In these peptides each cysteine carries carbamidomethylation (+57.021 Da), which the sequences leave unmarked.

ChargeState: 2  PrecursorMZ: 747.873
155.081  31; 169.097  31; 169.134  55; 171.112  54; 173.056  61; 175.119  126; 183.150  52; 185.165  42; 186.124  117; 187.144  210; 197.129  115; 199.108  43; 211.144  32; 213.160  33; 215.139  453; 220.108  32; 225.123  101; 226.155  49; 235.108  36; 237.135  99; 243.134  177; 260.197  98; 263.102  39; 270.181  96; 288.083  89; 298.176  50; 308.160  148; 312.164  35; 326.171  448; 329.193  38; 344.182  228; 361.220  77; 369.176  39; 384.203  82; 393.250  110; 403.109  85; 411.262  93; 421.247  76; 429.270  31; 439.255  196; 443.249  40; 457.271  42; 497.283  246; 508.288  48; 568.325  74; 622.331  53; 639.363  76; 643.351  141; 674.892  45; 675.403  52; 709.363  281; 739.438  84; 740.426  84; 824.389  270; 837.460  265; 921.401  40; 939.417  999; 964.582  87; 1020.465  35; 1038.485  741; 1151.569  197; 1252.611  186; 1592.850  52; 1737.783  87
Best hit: ELTLVDDSNFSVR
Match confidence: near certain, 99%
PTMs: none | Chemical formula: C64H103N17O24 | Theoretical neutral mass: 1493.7362 Da | Intensity explained: 58% | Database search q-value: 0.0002 | Precursor neutral mass: 1493.731 Da
Peak annotations: y1 175.12; internal LV-CO 185.17; internal LV 213.16; a2 215.14; b2-H2O 225.12; internal FS 235.11; b2 243.13; b3-H2O 326.17; b3 344.18; y3 361.22; a4 429.27; b4-H2O 439.26; b4 457.27; y4 508.29; y5 622.33; y6 709.36; y7 824.39; y8-H2O 921.40; y8 939.42; y9 1038.49; y10 1151.57; y11 1252.61

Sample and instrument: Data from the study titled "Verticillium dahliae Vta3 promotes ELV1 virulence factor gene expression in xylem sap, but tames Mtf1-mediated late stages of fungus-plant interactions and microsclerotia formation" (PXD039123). Taxonomy: Verticillium dahliae JR2. Protease for the digest: trypsin. Which instrument? Q Exactive HF. Fragment peaks have been charge-reduced to 1+ wherever their charge could be determined.